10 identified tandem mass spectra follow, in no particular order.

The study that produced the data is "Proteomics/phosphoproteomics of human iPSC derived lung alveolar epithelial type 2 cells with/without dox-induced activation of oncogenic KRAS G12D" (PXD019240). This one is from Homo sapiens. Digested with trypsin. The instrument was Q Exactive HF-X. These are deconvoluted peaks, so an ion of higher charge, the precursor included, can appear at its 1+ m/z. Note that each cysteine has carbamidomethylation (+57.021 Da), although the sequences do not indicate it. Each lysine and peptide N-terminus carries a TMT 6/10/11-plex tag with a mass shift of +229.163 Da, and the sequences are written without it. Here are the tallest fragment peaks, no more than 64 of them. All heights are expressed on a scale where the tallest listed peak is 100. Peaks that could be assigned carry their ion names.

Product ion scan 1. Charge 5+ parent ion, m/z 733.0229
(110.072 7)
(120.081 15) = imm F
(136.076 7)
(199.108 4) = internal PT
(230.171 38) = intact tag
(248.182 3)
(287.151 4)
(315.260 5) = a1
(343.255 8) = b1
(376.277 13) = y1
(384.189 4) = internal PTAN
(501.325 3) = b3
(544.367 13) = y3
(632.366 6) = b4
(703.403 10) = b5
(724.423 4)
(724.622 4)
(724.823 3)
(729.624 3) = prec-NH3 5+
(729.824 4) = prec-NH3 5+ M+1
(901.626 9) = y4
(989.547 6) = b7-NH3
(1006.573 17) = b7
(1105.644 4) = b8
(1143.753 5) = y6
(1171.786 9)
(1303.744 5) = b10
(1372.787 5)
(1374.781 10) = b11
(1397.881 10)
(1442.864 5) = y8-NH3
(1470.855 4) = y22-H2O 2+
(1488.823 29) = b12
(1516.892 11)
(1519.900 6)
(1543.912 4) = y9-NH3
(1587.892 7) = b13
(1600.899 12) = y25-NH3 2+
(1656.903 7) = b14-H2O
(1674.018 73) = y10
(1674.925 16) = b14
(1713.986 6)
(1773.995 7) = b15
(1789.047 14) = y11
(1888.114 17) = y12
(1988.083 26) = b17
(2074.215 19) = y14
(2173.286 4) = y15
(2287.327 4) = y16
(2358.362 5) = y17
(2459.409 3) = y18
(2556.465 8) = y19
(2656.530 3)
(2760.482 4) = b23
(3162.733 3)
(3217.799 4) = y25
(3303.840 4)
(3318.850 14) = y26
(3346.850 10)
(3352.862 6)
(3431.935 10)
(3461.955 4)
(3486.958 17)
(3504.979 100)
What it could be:
  LTGMAFRVPTANVSVVDLTCRLEKPAK (confidence 99%)

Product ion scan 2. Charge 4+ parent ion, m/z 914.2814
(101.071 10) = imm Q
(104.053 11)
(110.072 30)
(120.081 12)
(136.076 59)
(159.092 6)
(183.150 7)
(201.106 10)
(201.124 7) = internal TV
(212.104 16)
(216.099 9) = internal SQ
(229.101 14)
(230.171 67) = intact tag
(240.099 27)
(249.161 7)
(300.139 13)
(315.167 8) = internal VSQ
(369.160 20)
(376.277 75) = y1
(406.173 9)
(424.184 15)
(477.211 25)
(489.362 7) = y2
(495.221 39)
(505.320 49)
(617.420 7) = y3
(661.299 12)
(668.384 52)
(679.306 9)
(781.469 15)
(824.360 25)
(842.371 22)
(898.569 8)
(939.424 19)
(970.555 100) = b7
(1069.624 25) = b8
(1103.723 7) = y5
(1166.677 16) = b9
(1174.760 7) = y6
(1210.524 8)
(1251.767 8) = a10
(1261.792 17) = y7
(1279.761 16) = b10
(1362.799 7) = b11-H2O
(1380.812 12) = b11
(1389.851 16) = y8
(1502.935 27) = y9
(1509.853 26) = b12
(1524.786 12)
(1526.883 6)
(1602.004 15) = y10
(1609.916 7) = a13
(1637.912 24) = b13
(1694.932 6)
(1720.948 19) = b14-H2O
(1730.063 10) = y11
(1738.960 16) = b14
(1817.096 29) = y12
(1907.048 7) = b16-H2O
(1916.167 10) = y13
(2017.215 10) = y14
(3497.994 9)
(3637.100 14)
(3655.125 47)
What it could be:
  VALRGEDVPLTEQTVSQVLQSAKEQIK (confidence 99%)

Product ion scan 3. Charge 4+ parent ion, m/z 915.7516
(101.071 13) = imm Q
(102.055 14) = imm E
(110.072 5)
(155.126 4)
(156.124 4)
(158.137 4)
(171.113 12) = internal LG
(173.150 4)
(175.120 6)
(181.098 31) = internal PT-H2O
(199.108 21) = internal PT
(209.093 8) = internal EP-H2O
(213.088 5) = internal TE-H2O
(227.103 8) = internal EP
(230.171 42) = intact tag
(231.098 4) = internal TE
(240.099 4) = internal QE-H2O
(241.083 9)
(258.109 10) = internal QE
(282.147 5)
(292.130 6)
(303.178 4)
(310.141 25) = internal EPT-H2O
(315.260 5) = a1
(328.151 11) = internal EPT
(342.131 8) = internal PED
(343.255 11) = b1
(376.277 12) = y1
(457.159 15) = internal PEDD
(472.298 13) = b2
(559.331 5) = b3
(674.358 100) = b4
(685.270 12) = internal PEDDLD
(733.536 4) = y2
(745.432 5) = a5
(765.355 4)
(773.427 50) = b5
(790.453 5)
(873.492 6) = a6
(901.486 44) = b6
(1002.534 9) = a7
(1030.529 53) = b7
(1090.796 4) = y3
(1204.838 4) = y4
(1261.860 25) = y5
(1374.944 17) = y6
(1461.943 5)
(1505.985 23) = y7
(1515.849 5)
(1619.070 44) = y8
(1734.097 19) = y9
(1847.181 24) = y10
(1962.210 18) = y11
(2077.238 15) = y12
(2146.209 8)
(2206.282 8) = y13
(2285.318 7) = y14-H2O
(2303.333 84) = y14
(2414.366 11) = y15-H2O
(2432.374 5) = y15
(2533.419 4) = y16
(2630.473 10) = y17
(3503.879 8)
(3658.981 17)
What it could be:
  IESDVQEPTEPEDDLDIMLGNKKK (confidence 99%)

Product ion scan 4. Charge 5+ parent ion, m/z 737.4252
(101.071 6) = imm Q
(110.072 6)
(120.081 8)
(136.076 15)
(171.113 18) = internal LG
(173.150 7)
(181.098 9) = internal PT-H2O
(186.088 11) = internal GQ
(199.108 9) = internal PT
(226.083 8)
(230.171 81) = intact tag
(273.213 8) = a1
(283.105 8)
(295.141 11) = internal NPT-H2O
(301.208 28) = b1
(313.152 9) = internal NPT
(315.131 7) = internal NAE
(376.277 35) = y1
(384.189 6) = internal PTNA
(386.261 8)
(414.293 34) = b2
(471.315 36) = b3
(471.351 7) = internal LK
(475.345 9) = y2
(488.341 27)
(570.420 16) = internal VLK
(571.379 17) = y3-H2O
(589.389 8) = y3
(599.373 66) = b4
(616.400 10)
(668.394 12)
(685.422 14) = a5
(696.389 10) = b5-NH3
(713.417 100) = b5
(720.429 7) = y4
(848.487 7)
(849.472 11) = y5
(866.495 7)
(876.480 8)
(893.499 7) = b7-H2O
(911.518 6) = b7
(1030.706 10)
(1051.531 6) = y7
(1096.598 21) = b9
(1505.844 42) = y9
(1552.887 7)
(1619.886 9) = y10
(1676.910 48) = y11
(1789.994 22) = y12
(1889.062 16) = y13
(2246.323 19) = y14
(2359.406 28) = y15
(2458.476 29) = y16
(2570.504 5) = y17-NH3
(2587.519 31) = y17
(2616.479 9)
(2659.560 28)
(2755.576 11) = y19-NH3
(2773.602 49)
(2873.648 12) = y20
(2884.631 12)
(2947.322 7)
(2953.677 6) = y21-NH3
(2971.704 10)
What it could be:
  ALGQNPTNAEVLKVLGNPKSDEMNVK (confidence 99%)

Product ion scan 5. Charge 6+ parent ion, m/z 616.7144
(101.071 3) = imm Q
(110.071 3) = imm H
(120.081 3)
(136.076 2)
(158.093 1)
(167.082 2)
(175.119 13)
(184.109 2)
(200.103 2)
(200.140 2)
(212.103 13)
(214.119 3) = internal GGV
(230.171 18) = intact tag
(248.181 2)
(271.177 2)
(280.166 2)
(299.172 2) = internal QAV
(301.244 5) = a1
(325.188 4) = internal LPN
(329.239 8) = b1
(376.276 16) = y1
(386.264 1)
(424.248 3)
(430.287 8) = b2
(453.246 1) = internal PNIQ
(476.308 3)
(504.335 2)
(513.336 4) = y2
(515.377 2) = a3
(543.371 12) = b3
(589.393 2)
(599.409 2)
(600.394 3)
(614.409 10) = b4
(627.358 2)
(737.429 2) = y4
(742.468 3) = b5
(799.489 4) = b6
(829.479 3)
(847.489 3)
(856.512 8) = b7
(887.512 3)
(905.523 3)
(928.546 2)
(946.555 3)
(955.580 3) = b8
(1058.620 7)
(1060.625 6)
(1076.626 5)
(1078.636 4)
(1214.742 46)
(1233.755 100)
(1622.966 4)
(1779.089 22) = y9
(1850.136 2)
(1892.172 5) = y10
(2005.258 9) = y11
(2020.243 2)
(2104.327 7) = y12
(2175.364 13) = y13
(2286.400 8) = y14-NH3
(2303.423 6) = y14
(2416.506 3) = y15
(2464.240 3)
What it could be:
  VTIAQGGVLPNIQAVLLPKKTESHHK (confidence 99%)

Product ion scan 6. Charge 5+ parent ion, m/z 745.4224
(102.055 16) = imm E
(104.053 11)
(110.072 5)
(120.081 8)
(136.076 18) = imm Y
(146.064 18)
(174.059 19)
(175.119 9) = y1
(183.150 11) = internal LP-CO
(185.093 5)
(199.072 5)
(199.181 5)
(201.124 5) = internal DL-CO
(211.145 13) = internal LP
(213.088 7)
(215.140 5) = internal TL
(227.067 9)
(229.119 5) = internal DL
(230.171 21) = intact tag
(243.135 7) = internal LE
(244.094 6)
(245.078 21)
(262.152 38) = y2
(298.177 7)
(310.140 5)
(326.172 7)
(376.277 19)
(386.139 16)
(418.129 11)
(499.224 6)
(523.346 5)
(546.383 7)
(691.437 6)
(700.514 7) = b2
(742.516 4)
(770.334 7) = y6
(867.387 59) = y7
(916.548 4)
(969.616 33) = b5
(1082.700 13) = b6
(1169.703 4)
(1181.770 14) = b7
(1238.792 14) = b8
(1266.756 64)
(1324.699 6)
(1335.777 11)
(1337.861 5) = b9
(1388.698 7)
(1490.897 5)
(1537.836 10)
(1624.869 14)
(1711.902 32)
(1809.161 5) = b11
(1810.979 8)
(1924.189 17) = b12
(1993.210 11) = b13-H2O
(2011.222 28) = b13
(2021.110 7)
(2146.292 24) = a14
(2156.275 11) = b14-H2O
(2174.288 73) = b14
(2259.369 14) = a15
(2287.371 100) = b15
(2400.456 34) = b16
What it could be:
  LKPGDLVGVNKDSYLILETLPTEYDSR (confidence 99%)

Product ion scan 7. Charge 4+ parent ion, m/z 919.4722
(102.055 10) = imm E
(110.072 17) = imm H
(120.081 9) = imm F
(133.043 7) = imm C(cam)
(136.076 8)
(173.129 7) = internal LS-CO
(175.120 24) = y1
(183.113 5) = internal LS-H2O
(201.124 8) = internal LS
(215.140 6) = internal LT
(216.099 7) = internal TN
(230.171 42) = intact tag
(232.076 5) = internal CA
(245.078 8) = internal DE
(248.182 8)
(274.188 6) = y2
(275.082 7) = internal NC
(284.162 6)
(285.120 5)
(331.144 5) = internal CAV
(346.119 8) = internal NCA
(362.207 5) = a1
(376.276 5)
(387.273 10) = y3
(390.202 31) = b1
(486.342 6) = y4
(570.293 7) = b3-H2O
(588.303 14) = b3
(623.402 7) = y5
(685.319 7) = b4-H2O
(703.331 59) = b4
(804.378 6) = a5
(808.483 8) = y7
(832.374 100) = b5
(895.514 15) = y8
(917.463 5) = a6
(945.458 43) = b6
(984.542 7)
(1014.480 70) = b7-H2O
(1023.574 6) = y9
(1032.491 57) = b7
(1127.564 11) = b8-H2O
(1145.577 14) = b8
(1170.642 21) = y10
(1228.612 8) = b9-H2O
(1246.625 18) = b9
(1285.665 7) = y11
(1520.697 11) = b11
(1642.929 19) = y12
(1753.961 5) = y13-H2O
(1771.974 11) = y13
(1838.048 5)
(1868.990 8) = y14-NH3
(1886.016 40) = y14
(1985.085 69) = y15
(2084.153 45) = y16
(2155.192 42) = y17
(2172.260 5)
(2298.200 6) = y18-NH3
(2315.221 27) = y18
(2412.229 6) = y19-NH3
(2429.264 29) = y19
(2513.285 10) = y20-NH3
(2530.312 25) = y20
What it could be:
  CPTDELSLTNCAVVNEKDFQSGQHVIVR (confidence 99%)

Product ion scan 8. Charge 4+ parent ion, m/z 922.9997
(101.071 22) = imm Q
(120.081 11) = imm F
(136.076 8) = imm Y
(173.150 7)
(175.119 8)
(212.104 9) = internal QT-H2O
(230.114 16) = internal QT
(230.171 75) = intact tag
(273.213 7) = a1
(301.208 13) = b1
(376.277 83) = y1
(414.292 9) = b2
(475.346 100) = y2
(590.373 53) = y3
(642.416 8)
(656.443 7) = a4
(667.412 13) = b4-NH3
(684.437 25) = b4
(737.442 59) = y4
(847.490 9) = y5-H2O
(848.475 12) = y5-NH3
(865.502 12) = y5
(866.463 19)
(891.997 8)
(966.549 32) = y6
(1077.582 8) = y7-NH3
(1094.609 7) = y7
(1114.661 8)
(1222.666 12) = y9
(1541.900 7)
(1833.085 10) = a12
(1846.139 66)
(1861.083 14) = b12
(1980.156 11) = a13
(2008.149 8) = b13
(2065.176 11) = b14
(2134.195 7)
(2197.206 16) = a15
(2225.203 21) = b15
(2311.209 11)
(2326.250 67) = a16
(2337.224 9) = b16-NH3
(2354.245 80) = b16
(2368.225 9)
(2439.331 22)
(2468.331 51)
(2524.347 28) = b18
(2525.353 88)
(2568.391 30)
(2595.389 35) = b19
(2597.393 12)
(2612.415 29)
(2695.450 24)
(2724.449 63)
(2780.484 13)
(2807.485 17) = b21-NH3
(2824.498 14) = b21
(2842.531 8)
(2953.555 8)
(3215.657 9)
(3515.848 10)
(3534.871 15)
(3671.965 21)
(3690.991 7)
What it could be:
  ALNRPPTYPTKYFGCELGAQTQFDVK (confidence 99%)

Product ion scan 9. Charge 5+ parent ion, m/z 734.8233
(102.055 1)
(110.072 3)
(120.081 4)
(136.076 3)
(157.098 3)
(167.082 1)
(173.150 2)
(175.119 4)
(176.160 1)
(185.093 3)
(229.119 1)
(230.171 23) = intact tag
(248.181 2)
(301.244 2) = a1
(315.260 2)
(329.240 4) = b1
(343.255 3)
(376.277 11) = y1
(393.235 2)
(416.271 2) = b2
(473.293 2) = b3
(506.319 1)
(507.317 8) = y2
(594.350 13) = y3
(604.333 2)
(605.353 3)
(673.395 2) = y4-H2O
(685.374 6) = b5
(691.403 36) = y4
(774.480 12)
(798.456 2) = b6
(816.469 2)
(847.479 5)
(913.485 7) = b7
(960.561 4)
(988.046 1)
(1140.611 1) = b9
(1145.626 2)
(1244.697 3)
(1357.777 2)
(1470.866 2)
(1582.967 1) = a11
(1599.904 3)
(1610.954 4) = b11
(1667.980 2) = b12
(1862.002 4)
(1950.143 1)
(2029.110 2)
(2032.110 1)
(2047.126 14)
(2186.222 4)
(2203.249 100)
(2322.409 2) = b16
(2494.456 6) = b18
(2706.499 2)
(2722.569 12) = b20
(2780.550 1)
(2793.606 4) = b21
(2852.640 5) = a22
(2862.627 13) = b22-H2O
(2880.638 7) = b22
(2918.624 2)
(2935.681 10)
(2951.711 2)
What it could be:
  VSGPDLDLNLKGPSLKGDLDASVPSMK (confidence 99%)

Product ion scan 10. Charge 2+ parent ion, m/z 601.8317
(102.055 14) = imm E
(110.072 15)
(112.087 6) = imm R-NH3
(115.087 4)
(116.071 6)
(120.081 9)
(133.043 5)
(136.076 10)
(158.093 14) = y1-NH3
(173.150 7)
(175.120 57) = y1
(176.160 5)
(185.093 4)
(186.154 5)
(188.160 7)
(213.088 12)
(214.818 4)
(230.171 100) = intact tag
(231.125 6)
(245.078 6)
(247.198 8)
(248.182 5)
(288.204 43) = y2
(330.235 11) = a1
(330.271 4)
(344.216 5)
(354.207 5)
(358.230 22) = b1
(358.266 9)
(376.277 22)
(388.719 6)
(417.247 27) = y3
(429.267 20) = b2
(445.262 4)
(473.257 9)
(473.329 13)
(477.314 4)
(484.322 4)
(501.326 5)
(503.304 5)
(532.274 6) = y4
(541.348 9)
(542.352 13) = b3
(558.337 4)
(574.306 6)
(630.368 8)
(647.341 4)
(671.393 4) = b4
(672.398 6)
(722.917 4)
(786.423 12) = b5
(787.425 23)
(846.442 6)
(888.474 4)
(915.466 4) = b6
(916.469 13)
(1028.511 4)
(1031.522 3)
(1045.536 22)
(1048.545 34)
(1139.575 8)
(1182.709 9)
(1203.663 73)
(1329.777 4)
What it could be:
  QAIEDELR (confidence 99%)